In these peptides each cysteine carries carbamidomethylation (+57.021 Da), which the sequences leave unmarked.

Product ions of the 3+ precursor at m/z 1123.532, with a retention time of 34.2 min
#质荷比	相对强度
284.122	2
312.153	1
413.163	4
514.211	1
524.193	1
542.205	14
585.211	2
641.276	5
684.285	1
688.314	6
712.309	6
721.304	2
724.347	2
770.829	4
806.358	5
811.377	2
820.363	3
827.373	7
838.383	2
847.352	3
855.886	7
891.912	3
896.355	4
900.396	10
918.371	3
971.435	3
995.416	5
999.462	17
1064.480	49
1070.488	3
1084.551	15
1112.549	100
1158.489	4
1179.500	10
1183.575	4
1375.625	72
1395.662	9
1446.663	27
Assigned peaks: 724.347: y6+, 838.383: y7+ +N, 1064.480: y9+ +PE, 1179.500: y10+ +D, 1375.625: y12+ +PV, 688.314: y12++, 1446.663: y13+ +A, 900.396: b8+, 999.462: b9+ +V, 1112.549: b10+ +I, 1395.662: b13+ +PAD, 827.373: b15++ +EE, 1084.551: a10+, 284.122: PAD internal, 312.153: PVD internal, 413.163: PADE internal, 542.205: PADEE internal, 585.211: PENED internal, 641.276: PADEEV internal
Plausible peptides:
  SSRPVEEDVIPADEEVAVAPVDPENEDVYAK (90%)
Mods: none; Chemical formula: C145H226N36O56; Monoisotopic mass: 3367.5943 Da; Intensity explained: 85%; Cleavages seen: 11 of 30; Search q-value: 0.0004; Order not shown by the fragments: S1-D8, P11-D13, V16-V18, P20-V21, P23-E24, E26-K31

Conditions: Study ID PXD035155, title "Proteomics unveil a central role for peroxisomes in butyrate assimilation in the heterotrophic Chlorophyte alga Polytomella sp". Sample origin: Polytomella sp. SAG 198.80. The protein sample was treated with trypsin for digestion. Instrument used: Q Exactive HF.